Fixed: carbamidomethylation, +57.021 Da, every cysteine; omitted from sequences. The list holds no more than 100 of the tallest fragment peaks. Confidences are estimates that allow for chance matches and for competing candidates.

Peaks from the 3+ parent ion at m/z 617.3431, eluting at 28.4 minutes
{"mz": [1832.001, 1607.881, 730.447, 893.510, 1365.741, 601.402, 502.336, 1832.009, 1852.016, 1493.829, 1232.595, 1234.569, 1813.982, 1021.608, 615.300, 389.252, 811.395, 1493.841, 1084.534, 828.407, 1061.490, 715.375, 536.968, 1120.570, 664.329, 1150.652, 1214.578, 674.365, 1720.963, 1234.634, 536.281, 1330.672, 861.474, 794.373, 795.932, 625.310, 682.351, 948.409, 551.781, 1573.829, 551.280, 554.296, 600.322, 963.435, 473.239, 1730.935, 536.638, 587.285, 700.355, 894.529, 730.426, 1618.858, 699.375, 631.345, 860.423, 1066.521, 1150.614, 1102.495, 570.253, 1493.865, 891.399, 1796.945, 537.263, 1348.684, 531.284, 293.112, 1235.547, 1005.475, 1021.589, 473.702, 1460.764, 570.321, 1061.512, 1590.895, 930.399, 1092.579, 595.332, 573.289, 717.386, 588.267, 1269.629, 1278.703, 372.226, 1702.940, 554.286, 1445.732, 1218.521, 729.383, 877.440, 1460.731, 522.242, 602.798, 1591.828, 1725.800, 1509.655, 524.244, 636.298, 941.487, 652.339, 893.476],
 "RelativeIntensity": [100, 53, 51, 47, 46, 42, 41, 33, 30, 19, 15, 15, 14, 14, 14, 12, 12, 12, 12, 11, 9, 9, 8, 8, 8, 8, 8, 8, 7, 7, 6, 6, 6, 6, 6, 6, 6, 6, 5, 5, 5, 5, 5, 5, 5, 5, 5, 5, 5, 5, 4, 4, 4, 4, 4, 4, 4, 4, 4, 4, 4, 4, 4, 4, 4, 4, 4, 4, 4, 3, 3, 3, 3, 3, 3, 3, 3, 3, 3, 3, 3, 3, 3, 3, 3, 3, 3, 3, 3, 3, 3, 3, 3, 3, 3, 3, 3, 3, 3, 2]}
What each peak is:
m/z 293.112: int YE
m/z 372.226: y_3-NH3
m/z 389.252: y_3
m/z 473.239: int KSQE
m/z 502.336: y_4
m/z 551.781: b_9-H2O^2
m/z 554.296: b_5-H2O
m/z 601.402: y_5
m/z 625.310: b_10^2
m/z 631.345: y_10-NH3^2
m/z 674.365: y_11-H2O^2
m/z 682.351: b_6-H2O
m/z 700.355: b_6
m/z 730.447: y_6
m/z 795.932: y_13-NH3^2
m/z 811.395: b_7-H2O
m/z 893.510: y_7
m/z 1021.608: y_8
m/z 1120.570: b_9
m/z 1150.652: y_9
m/z 1232.595: b_10-NH3
m/z 1278.703: y_10
m/z 1330.672: b_11-H2O
m/z 1348.684: b_11
m/z 1365.741: y_11
m/z 1493.829: y_12
m/z 1607.881: y_13
m/z 1702.940: y_14-H2O
m/z 1720.963: y_14
Hits:
1) EINKSQEKYEVLLTR, 50%
2) EINKSQEKYEVILTR, 50%
Mass alone cannot separate the I and L versions.

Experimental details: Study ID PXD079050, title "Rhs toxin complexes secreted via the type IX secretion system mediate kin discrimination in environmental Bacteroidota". The sample was prepared from Chryseobacterium nematophagum. Conditions of this sample: material: culture supernatant (secreted proteins); time: overnight culture; extract: TCA precipitation. Proteins were proteolysed with trypsin. Note that the instrument was timsTOF HT.